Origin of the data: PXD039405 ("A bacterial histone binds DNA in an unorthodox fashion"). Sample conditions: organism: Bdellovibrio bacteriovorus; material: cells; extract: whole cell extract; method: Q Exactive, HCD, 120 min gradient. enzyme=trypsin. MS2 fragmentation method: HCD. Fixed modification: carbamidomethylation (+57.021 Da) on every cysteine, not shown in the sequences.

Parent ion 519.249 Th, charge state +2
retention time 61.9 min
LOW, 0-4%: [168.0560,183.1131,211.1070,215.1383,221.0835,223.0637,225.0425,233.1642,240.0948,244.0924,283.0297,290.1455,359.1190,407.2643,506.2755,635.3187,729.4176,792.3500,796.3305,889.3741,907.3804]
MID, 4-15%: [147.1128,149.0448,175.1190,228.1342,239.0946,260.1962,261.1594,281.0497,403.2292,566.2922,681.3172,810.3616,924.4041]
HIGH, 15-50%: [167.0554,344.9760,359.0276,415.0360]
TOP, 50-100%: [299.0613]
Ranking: {"INEDYIDR": "99%"}
Explained intensity: 23% | Bonds covered: 7 of 7 | Source protein: ABC transporter substrate-binding protein (B9G79_02405, A0A1Z3N540) | Taxon: Bdellovibrio bacteriovorus | Residues whose order the peaks leave open: none
Labelled peaks:
175.12: y1
211.11: b2-NH3
228.13: b2
290.15: y2
359.12: NED internal
403.23: y3
566.29: y4
681.32: y5
792.35: y6-H2O
810.36: y6
907.38: y7-NH3
924.40: y7